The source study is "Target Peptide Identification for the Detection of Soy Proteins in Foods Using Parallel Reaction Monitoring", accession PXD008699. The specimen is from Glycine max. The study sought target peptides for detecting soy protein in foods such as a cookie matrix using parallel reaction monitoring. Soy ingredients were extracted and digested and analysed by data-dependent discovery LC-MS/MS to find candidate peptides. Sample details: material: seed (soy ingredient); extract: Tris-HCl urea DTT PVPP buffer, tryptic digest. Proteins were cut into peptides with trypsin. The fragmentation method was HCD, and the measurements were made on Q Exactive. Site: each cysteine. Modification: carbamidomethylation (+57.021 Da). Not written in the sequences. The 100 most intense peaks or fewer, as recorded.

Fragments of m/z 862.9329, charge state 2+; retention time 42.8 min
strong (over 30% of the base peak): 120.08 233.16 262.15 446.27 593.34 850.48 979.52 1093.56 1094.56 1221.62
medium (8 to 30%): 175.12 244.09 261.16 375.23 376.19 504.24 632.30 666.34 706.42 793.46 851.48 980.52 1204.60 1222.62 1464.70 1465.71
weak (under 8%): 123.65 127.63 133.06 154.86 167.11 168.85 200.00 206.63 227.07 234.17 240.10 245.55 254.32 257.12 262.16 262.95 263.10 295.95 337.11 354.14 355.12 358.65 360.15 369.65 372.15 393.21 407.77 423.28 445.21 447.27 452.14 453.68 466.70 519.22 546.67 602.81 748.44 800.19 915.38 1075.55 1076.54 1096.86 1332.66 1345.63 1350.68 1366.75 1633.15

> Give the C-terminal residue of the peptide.
Arginine, R.

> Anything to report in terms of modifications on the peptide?
None to report.

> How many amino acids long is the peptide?
Residues: 15.

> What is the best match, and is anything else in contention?
- LFDQQNEGSIFAISR (99%)

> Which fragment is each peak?
imm F 120.08
y1 175.12
a2 233.16
a2 isotope 234.17
internal DQ 244.09
internal QQ 257.12
b2 261.16
y2 262.15
b2 isotope 262.16
internal FD 263.10
internal DQQ 372.15
y3 375.23
b3 376.19
y4 446.27
y4 isotope 447.27
b4 504.24
internal FDQQ 519.22
y5 593.34
b5 632.30
y12-H2O²⁺ 666.34
y6 706.42
y7 793.46
y8 850.48
y8 isotope 851.48
b8-NH3 915.38
y9 979.52
y9 isotope 980.52
y10-H2O 1075.55
y10-NH3 1076.54
y10 1093.56
y10 isotope 1094.56
y11-NH3 1204.60
y11 1221.62
y11 isotope 1222.62
y12-NH3 1332.66
y13 1464.70
y13 isotope 1465.71